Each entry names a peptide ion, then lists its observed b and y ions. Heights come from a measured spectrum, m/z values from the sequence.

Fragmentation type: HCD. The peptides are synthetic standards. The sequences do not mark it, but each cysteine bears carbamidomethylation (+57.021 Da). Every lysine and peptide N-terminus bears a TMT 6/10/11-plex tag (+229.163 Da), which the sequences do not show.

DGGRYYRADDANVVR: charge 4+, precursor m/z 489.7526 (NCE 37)
175.119 ... 97 "y1"
274.187 ... 29 "y2"
308.174 ... 24 "b4^2"
345.197 ... 56 "b1"
366.528 ... 12 "b7^3"
373.256 ... 26 "y3"
389.706 ... 6 "b5^2"
390.207 ... 3 "b8^3"
402.219 ... 6 "b2"
428.549 ... 100 "b9^3"
459.240 ... 15 "b3"
466.892 ... 94 "b10^3"
471.238 ... 12 "b6^2"
487.299 ... 35 "y4"
490.571 ... 12 "b11^3"
508.268 ... 3 "y9^2"
528.585 ... 82 "b12^3"
537.938 ... 82 "y14^3"
558.336 ... 62 "y5"
561.608 ... 29 "b13^3"
589.799 ... 9 "y10^2"
594.630 ... 12 "b14^3"
642.320 ... 6 "b9^2"
671.331 ... 21 "y11^2"
673.363 ... 32 "y6"
699.834 ... 3 "b10^2"
735.352 ... 3 "b11^2"
788.390 ... 3 "y7"
792.374 ... 24 "b12^2"
859.427 ... 3 "y8"

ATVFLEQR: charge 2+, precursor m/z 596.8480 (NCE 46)
175.119 ... 69 "y1"
301.207 ... 39 "b1"
303.178 ... 74 "y2"
402.255 ... 74 "b2"
432.220 ... 6 "y3"
501.323 ... 100 "b3"
545.304 ... 7 "y4"
648.392 ... 78 "b4"
692.373 ... 8 "y5"
761.476 ... 14 "b5"
791.441 ... 5 "y6"
890.518 ... 4 "b6"
892.489 ... 6 "y7"

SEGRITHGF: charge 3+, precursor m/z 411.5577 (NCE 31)
166.086 ... 64 "y1"
223.108 ... 39 "y2"
317.202 ... 8 "b1"
330.187 ... 30 "b4^2"
360.167 ... 7 "y3"
386.729 ... 7 "b5^2"
394.214 ... 9 "y7^2"
437.253 ... 100 "b6^2"
446.245 ... 35 "b2"
461.214 ... 4 "y4"
503.266 ... 8 "b3"
505.783 ... 35 "b7^2"
534.293 ... 27 "b8^2"
873.499 ... 7 "b6"

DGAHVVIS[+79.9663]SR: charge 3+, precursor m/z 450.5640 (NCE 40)
175.119 ... 17 "y1"
262.151 ... 9 "y2"
305.661 ... 57 "b4^2"
345.197 ... 5 "b1"
355.195 ... 7 "b5^2"
402.219 ... 18 "b2"
404.729 ... 1 "b6^2"
473.256 ... 100 "b3"
610.315 ... 23 "b4"

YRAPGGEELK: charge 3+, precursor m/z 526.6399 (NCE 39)
245.184 ... 4 "y2^2"
275.171 ... 49 "b2^2"
310.690 ... 10 "b3^2"
359.216 ... 2 "b4^2"
374.226 ... 1 "y4^2"
376.276 ... 100 "y1"
387.727 ... 6 "b5^2"
393.234 ... 9 "b1"
416.237 ... 6 "b6^2"
479.774 ... 15 "y7^2"
480.759 ... 30 "b7^2"
489.360 ... 79 "y2"
515.293 ... 4 "y8^2"
545.280 ... 64 "b8^2"
549.335 ... 8 "b2"
593.343 ... 6 "y9^2"
601.822 ... 13 "b9^2"
618.402 ... 41 "y3"
620.372 ... 4 "b3"
747.445 ... 7 "y4"
804.466 ... 11 "y5"
861.488 ... 16 "y6"
958.541 ... 17 "y7"
960.510 ... 6 "b7"
1029.578 ... 5 "y8"
1089.553 ... 9 "b8"
1202.637 ... 3 "b9"

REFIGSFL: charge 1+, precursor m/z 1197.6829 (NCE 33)
386.271 ... 100 "b1"
515.314 ... 41 "b2"
662.382 ... 22 "b3"
775.466 ... 21 "b4"
832.488 ... 15 "b5"
919.520 ... 18 "b6"
1066.588 ... 38 "b7"

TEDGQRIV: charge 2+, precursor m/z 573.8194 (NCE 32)
458.738 ... 71 "b6^2"
460.260 ... 14 "b2"
515.280 ... 14 "b7^2"
572.352 ... 100 "y5"
575.287 ... 100 "b3"

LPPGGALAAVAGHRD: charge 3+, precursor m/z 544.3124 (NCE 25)
278.135 ... 11 "y5^2"
327.670 ... 11 "y6^2"
343.254 ... 12 "b1"
363.188 ... 15 "y7^2"
398.707 ... 29 "y8^2"
427.205 ... 15 "y3"
455.249 ... 17 "y9^2"
484.226 ... 76 "y4"
555.263 ... 100 "y5"
651.403 ... 15 "b5"
654.332 ... 52 "y6"
671.396 ... 8 "b13^2"
722.440 ... 92 "b6"
725.369 ... 59 "y7"
796.406 ... 40 "y8"
835.524 ... 15 "b7"
906.561 ... 7 "b8"
977.598 ... 15 "b9"